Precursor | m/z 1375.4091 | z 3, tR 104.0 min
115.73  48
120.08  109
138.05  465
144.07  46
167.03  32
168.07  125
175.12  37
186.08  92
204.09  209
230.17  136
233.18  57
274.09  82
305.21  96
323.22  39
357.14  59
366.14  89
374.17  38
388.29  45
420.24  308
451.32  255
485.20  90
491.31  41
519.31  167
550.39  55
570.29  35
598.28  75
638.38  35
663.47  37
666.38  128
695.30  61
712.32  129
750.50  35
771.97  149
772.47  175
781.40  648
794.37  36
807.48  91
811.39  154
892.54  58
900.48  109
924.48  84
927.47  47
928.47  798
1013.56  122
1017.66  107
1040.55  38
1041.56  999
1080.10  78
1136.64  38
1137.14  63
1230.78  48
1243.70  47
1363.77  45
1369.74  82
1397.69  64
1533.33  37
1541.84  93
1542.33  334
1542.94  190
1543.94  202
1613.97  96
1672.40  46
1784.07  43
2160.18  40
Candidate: [TMTpro]-DVFDFIPGSDQLNVISC[Carbamidomethyl]QGLAPSQGRPGLSLVK[TMTpro] with an M+1 precursor
Probability: 0.90
Not ruled out: none
Modifications: a TMTpro tag on the N-terminus, carbamidomethylation on C17 and a TMTpro tag on K33; Bonds covered: 18 of 32; Organism: Homo sapiens
Marked peaks:
120.08 immonium F
305.21 cleaved tag
357.14 int(PGSD)
420.24 b1
451.32 y1
485.20 int(PGSDQ)
491.31 a2
519.31 b2
550.39 y2
598.28 int(PGSDQL)
638.38 a3
663.47 y3
666.38 b3
750.50 y4
771.97 y12(2+)
772.47 y12(2+) M+1
781.40 b4
807.48 y13(2+)
892.54 y15(2+)
900.48 a5
928.47 b5
1013.56 a6
1017.66 y7
1041.56 b6
1080.10 y18(2+)
1136.64 y19(2+)
1137.14 y19(2+) M+1
1230.78 y9
1363.77 y23(2+)
1397.69 b10
1533.33 y27-17(2+)
1541.84 y27(2+)
1542.33 y27(2+) M+1
1542.94 y12
1543.94 y12 M+1
1613.97 y13
1784.07 y15

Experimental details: The analysed material came from Homo sapiens. Proteolytic enzyme: trypsin. How were the spectra acquired? On Orbitrap Exploris 480, using HCD.